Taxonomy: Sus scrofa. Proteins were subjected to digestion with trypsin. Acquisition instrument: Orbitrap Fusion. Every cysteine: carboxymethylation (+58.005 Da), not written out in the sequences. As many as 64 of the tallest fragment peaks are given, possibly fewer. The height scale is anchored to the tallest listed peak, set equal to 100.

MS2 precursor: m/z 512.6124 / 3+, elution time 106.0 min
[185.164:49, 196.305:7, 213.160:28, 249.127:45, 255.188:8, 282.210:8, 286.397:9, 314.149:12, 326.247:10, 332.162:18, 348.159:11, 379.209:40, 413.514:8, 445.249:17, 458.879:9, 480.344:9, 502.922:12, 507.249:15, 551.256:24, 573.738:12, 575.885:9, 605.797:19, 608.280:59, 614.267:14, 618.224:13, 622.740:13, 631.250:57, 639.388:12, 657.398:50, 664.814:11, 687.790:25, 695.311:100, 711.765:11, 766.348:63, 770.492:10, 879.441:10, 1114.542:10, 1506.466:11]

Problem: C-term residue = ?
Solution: Arginine, symbol R.

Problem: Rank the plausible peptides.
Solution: VILPSFLASGGDGFR (very strong)

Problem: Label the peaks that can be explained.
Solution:
- 185.164: a2
- 213.160: b2
- 314.149: int. PSF-H2O
- 326.247: b3
- 332.162: int. PSF
- 348.159: y7++
- 379.209: y3
- 551.256: y5
- 605.797: y12++
- 608.280: y6
- 639.388: b6-H2O
- 657.398: b6
- 695.311: y7
- 766.348: y8

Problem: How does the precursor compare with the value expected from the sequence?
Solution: The calculated m/z comes out at 512.6121, for an error of +0.6 ppm.

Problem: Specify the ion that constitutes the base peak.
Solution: m/z 695.311: y7, the last 7 residues (SGGDGFR), charge 1+.

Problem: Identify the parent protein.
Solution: 5'-nucleotidase (NT5E, A0A8D0X3A8), residues 495 to 509; it is shared, with other genes numbering 6.